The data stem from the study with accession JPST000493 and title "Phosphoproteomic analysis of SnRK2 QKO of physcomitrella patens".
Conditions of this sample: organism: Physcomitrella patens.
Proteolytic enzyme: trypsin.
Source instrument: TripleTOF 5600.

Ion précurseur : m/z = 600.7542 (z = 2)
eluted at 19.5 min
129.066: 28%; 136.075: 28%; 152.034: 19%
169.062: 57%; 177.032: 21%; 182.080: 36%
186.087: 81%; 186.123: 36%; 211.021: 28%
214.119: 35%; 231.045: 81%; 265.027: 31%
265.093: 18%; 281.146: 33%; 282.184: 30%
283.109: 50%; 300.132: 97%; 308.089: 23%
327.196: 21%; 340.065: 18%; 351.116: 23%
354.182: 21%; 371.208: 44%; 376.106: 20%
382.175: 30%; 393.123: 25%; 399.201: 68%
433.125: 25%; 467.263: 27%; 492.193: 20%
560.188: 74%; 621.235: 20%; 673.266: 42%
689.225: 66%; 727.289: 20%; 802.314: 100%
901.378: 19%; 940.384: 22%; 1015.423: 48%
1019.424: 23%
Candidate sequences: not identified